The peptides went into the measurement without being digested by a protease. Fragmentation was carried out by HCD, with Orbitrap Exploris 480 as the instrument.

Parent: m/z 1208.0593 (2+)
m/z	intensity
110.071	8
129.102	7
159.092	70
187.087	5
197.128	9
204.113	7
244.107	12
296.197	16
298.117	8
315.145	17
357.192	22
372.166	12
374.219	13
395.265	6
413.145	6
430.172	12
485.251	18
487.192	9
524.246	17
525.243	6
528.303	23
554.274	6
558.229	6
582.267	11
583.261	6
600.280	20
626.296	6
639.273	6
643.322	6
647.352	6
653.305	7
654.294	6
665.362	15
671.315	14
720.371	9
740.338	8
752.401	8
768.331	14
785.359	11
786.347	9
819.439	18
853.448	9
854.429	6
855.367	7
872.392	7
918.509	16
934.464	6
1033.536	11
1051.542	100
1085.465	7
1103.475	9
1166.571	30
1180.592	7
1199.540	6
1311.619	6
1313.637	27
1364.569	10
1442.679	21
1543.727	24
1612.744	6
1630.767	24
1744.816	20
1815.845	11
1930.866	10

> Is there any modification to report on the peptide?
None to report.

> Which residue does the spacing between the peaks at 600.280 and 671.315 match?
It works out to 71.035, which fits alanine (A) (residue mass 71.037).

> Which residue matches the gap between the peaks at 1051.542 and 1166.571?
Observed 115.029, residue mass 115.027, matched to aspartate (D).

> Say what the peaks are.
528.303: y5
665.362: y6
752.401: y7
853.448: y8
1051.542: y10
1166.571: y11
1313.637: y12
1442.679: y13
1543.727: y14
1630.767: y15
1744.816: y16
1815.845: y17
1930.866: y18
357.192: b3
485.251: b4
600.280: b5
671.315: b6
785.359: b7
872.392: b8
1364.569: b12
647.352: y6-H2O
1033.536: y10-H2O
1612.744: y15-H2O
582.267: b5-H2O
653.305: b6-H2O
654.294: b6-NH3
768.331: b7-NH3
855.367: b8-NH3
1085.465: b10-NH3
643.322: a6
1199.540: parent-NH3 2+
197.128: internal PV
244.107: internal GW
296.197: internal PVV
315.145: internal WQ
372.166: internal GWQ
395.265: internal PVVV
430.172: internal WQD
487.192: internal GWQD
524.246: internal PTTSH
110.071: immonium H
159.092: immonium W

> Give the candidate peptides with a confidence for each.
LGWQDANSTEFDPTTSHPVVVD
Probability correct: 0.99
Next best: none